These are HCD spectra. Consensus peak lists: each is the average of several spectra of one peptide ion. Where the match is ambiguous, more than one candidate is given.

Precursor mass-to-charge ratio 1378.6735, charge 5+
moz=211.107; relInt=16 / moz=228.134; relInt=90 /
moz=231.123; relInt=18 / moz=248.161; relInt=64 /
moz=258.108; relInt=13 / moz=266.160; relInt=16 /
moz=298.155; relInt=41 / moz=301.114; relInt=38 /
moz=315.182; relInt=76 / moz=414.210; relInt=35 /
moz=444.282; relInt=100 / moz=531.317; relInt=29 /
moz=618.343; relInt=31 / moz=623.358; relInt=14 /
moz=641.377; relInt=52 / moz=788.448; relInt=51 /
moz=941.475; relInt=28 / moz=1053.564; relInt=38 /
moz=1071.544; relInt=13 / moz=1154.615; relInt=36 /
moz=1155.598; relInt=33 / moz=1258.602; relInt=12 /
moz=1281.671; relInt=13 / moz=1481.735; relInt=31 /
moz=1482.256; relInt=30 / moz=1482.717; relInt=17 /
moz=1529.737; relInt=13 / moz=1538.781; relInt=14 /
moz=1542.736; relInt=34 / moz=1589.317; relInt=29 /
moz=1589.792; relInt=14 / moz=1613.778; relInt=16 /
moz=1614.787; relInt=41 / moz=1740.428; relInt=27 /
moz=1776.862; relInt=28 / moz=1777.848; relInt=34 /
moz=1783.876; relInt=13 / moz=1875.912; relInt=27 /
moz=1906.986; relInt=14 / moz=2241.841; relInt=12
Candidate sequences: {"VQWKVDNALQSGNSQESVTEQDSKDSTYSLSSTLTLSKADYEKHKVYAC(+57.02)EVTHQGLSSPVTK": "fairly confident"}
Chemical formula: C295H467N81O107S | Calculated mass: 6888.3312 Da | Residues the ladder does not order: V1-Q2, K4-V5, D6-A8, L9-D22, S23-K45, C49-V51, H53-Q54, G55-L56, P59-V60, T61-K62
Peak labels: 211.107 is b2-NH3 | 228.134 is b2 | 248.161 is y2 | 258.108 is QE internal | 266.160 is y5 2+ | 301.114 is DNA internal | 315.182 is WK internal | 414.210 is b3 | 444.282 is y4 | 531.317 is y5 | 618.343 is y6 | 623.358 is b5-H2O | 641.377 is b5 | 788.448 is y8 | 941.475 is b8 | 1053.564 is y10 | 1154.615 is y11 | 1482.717 is y40 3+ | 1529.737 is y27-NH3 2+ | 1542.736 is y14 | 1613.778 is y15 | 1776.862 is y16 | 1777.848 is y16 M+1 | 1875.912 is y17